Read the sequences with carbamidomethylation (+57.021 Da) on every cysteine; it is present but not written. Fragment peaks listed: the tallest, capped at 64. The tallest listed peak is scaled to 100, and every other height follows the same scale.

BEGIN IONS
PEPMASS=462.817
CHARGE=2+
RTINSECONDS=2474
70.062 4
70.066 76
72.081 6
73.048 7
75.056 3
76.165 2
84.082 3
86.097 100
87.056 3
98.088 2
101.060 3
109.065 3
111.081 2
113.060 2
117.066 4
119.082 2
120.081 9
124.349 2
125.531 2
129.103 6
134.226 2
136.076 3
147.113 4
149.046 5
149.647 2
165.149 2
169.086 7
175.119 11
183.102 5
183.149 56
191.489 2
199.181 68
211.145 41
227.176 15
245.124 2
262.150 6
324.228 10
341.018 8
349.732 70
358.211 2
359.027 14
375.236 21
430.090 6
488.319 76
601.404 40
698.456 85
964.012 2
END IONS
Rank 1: LIPLIISR - secure, 99%
Mods: none | Intensity explained: 84% | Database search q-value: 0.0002 | Protein: dTDP-glucose 4,6-dehydratase (rfbB, B0MHD1) | Taxon: Anaerostipes caccae | Stretches of unproven order: none
Fragment matches: [(175.119, "y1"), (262.150, "y2"), (375.236, "y3"), (488.319, "y4"), (601.404, "y5"), (698.456, "y6"), (349.732, "y6++"), (227.176, "b2"), (324.228, "b3"), (245.124, "y2-NH3"), (358.211, "y3-NH3"), (199.181, "a2"), (183.149, "int IP-CO"), (211.145, "int IP"), (70.066, "P immonium"), (86.097, "L/I immonium")]

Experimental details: Species listed for the study: Anaerostipes caccae and Pseudoramibacter alactolyticus. Protease used: trypsin. Instrument: Q Exactive, HCD.